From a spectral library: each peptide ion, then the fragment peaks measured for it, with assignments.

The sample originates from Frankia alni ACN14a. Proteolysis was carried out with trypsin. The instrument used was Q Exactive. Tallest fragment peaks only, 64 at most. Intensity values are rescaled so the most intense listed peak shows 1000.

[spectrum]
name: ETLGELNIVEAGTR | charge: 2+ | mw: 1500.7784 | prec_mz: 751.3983
115.087/67,
129.103/46,
136.076/40,
140.071/48,
143.081/102,
169.134/36,
171.113/79 = internal LG,
175.119/173 = y(1),
185.092/84,
185.165/45,
186.123/49,
187.071/247 = internal GE,
187.107/84,
187.144/59 = internal TL-CO,
195.077/101,
203.102/84 = a(2),
213.087/335 = b(2)-H2O,
215.138/46 = internal TL,
228.135/86 = internal LN,
231.097/169 = b(2),
254.151/37,
255.144/35,
256.129/34,
258.109/293,
272.172/1000,
280.165/68,
300.155/251 = internal LGE,
308.160/103,
326.171/215 = b(3)-H2O,
329.182/79,
333.188/108 = y(3),
357.176/72,
383.192/178 = b(4)-H2O,
401.202/43 = b(4),
404.225/258 = y(4),
413.238/35 = internal LGEL,
414.193/45,
456.242/46 = internal NIVE,
457.155/75,
510.256/41,
512.234/128 = b(5)-H2O,
527.282/53,
530.245/56 = b(5),
533.268/331 = y(5),
599.310/35,
625.319/48 = b(6)-H2O,
632.337/625 = y(6),
712.403/44,
728.320/251,
745.420/288 = y(7),
842.441/59 = y(8)-NH3,
852.446/42 = b(8)-H2O,
859.463/706 = y(8),
870.438/38,
871.486/40,
898.425/40,
955.518/38 = y(9)-NH3,
972.547/554 = y(9),
1013.059/55,
1101.590/161 = y(10),
1141.588/40 = y(11)-NH3,
1155.532/34,
1158.612/561 = y(11),
1271.692/133 = y(12)
P(correct): 0.99

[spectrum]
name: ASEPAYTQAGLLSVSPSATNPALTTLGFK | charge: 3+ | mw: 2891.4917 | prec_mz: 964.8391
238.119/76 = internal PSA-H2O,
254.114/54,
256.129/75 = internal PSA,
270.108/159 = b(3)-H2O,
274.140/70 = internal SVS,
282.180/45 = internal PAL,
288.119/43 = b(3),
325.149/46,
332.160/87 = internal PAY,
339.166/98,
351.204/127 = y(3),
357.178/61 = internal PSAT,
367.160/64 = b(4)-H2O,
415.197/74,
426.193/52,
456.207/68 = b(5),
464.286/70 = y(4),
466.268/46,
471.211/75,
474.282/83 = y(9)++,
558.252/57,
561.263/79,
565.335/120 = y(5),
601.262/92 = b(6)-H2O,
619.270/150 = b(6),
632.305/92 = internal PAYTQA,
653.363/55,
666.384/225 = y(6),
689.326/70,
700.384/56 = y(14)-H2O++,
709.390/276 = y(14)++,
720.317/51 = b(7),
752.414/51,
752.905/94 = y(15)++,
779.468/135 = y(7),
802.410/160,
830.366/58 = b(8)-H2O,
848.377/51 = b(8),
850.509/83 = y(8),
902.025/50,
915.494/136,
919.420/76 = b(9),
947.557/1000 = y(9),
976.436/93 = b(10),
984.513/81,
1002.525/55,
1061.601/275 = y(10),
1071.512/71 = b(11)-H2O,
1083.586/51,
1089.521/149 = b(11),
1162.646/287 = y(11),
1184.601/52 = b(12)-H2O,
1188.620/45,
1197.587/48,
1202.607/60 = b(12),
1233.687/128 = y(12),
1271.630/96 = b(13)-H2O,
1320.715/130 = y(13),
1399.752/75 = y(14)-H2O,
1400.750/98 = y(14)-NH3,
1417.770/687 = y(14),
1487.789/52 = y(15)-NH3,
1504.803/332 = y(15),
1690.909/64 = y(17)
P(correct): 0.99

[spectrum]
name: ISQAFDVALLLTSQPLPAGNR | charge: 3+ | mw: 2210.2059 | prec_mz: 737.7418
159.092/82,
173.129/64 = a(2),
175.119/220 = y(1),
183.112/61 = b(2)-H2O,
183.149/111,
185.128/61,
185.165/77,
197.128/52,
199.181/118,
201.088/55,
201.124/100 = b(2),
211.144/63,
213.161/73,
215.137/121,
216.099/56,
227.176/92,
228.135/55,
229.117/76,
242.150/138,
243.132/71,
246.156/56,
257.640/78 = y(5)++,
345.226/52,
400.223/57 = b(4),
454.232/84,
497.249/58 = y(5)-NH3,
514.274/322 = y(5),
593.342/290,
608.304/101,
649.374/60,
664.381/188,
679.341/182,
692.361/69,
724.411/1000 = y(7),
735.415/249,
774.385/91,
778.413/174,
793.416/66,
805.439/79,
814.419/53,
832.421/176 = b(8),
835.435/60,
848.394/57,
850.442/398,
852.463/149 = y(8),
865.422/56,
877.441/83,
889.441/60,
907.454/391,
927.509/62,
939.503/149 = y(9),
945.507/157 = b(9),
947.474/58,
963.527/334,
990.531/69,
1020.544/114,
1030.560/60,
1040.552/181 = y(10),
1058.586/71 = b(10),
1062.595/142,
1148.598/102,
1149.582/141,
1153.642/61 = y(11),
1216.644/53
P(correct): 0.99